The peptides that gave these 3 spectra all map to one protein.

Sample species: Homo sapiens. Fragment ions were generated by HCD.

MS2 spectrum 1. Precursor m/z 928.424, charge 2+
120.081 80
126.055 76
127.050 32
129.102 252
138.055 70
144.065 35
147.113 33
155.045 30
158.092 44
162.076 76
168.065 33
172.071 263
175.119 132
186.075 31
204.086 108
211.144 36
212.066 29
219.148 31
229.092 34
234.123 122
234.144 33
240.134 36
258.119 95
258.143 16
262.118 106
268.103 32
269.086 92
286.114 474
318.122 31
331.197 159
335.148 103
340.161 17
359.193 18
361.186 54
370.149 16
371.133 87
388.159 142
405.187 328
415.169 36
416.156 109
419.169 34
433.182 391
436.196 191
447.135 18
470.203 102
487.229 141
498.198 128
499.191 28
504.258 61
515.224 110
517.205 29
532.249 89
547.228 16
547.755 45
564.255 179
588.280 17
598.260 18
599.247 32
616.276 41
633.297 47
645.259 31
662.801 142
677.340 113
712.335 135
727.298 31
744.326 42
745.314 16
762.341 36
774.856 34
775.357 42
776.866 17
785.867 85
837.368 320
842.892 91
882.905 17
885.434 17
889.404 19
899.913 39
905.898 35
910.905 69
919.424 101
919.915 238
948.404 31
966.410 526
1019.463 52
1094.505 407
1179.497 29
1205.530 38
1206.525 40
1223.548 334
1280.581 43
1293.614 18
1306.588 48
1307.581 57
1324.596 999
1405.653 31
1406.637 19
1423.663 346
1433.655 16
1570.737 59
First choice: GNNFVTEKEC(cam)LQTC(cam)R, 99%
Annotation:
175.119 y1
335.148 y2
436.196 y3
564.255 y4
677.340 y5
837.368 y6
966.410 y7
1094.505 y8
547.755 y8++
1223.548 y9
1324.596 y10
662.801 y10++
1423.663 y11
712.335 y11++
1570.737 y12
785.867 y12++
842.892 y13++
899.913 y14++
172.071 b2
286.114 b3
433.182 b4
532.249 b5
633.297 b6
762.341 b7
1179.497 b10
158.092 y1-NH3
318.122 y2-NH3
419.169 y3-NH3
547.228 y4-NH3
948.404 y7-H2O
1205.530 y9-H2O
1206.525 y9-NH3
1306.588 y10-H2O
1405.653 y11-H2O
1406.637 y11-NH3
776.866 y12-H2O++
155.045 b2-NH3
268.103 b3-H2O
269.086 b3-NH3
415.169 b4-H2O
416.156 b4-NH3
515.224 b5-NH3
616.276 b6-NH3
744.326 b7-H2O
745.314 b7-NH3
258.119 a3
405.187 a4
504.258 a5
919.424 parent-H2O++
919.915 parent-NH3++
229.092 internal-NN
234.123 internal-NF-CO
240.134 internal-EK-H2O
258.143 internal-EK
262.118 internal-NF
359.193 internal-TEK
361.186 internal-NFV
120.081 imm. F
1307.581 y10-H2O M+1

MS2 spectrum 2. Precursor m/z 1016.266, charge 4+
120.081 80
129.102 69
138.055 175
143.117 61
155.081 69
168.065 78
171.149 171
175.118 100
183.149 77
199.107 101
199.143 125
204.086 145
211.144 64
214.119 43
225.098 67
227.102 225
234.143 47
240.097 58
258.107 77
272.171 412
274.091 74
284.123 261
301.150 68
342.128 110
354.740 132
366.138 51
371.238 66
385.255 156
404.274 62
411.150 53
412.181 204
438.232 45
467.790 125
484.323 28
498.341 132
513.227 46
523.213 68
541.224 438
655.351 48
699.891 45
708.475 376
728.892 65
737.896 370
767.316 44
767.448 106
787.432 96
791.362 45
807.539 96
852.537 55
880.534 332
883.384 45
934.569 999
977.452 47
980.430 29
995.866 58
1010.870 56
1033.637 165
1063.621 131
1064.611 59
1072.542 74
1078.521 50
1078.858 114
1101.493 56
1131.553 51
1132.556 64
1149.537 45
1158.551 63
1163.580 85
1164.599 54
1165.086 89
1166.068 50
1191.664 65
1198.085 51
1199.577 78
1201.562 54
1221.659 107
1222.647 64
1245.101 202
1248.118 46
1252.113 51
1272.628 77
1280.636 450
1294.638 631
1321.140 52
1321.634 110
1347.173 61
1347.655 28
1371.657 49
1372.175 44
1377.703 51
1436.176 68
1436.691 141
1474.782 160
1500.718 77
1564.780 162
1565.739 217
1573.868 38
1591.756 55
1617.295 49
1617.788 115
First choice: RVVAQGVGIPEDSIFTMADRGEC(cam)VPGEQEPEPILIPR, 99%
Annotation:
175.118 y1
272.171 y2
385.255 y3
498.341 y4
708.475 y6
354.740 y6++
934.569 y8
467.790 y8++
1063.621 y9
1191.664 y10
1474.782 y13
737.896 y13++
1573.868 y14
787.432 y14++
1131.553 y20++
1321.140 y23++
1377.703 y24++
1591.756 y28++
767.448 b8
880.534 b9
1221.659 b12
1165.086 b22++
1245.101 b23++
1294.638 b24++
1371.657 b26++
1436.176 b27++
728.892 y13-H2O++
120.081 b2-NH3++
852.537 a9
155.081 internal-PG
171.149 internal-VV-CO
183.149 internal-IP-CO
199.107 internal-PE-CO
199.143 internal-VV
211.144 internal-IP
214.119 internal-GVG
227.102 internal-PE
240.097 internal-EQ-H2O
258.107 internal-EQ
284.123 internal-PGE
342.128 internal-PED
412.181 internal-PGEQ
541.224 internal-PGEQE
1321.634 y23++ M+1

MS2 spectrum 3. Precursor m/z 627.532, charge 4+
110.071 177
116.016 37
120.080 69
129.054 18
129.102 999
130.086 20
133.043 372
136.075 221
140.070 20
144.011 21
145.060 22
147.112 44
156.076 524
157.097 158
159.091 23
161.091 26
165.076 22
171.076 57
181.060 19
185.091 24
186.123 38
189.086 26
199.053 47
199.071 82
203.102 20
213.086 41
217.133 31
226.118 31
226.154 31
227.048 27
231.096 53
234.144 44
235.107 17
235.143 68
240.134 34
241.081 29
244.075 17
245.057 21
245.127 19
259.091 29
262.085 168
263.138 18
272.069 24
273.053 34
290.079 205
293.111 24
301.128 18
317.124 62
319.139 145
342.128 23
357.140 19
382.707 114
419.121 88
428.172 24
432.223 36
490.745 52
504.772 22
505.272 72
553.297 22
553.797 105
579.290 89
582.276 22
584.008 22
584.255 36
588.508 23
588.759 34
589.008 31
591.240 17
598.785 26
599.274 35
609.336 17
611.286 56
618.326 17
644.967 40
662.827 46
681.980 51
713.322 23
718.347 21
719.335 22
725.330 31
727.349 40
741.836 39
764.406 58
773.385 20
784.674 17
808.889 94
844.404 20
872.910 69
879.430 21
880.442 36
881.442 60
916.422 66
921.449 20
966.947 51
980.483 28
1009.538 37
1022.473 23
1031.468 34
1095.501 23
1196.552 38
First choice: GVC(cam)EETSGAYEKTDTDGKFLYH, 99%
Annotation:
156.076 y1
319.139 y2
432.223 y3
579.290 y4
764.406 y6
382.707 y6++
879.430 y7
980.483 y8
490.745 y8++
1095.501 y9
1196.552 y10
598.785 y10++
662.827 y11++
727.349 y12++
844.404 y14++
872.910 y15++
582.276 y15+++
916.422 y16++
611.286 y16+++
966.947 y17++
644.967 y17+++
1031.468 y18++
588.508 y20++++
157.097 b2
317.124 b3
784.674 b21+++
301.128 y2-H2O
718.347 y12-H2O++
1022.473 y18-H2O++
129.102 a2
145.060 internal-SG
161.091 internal-TS-CO
171.076 internal-TS-H2O
186.123 internal-GK
189.086 internal-TS
203.102 internal-ET-CO
213.086 internal-ET-H2O
231.096 internal-ET
235.107 internal-AY
241.081 internal-EE-H2O
259.091 internal-EE
262.085 internal-C(cam)E-CO
272.069 internal-C(cam)E-H2O
290.079 internal-C(cam)E
293.111 internal-YE
419.121 internal-C(cam)EE
110.071 imm. H
120.080 imm. F
133.043 imm. C(cam)
136.075 imm. Y
588.759 y20++++ M+1
589.008 y20++++ M+2

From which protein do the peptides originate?
Protein AMBP (AMBP, P02760).

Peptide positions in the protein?
GVCEETSGAYEKTDTDGKFLYH (89-110), RVVAQGVGIPEDSIFTMADRGECVPGEQEPEPILIPR (166-202), GNNFVTEKECLQTCR (268-282).

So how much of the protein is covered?
Residues covered: 74; residues in the protein: 352; coverage: 21%.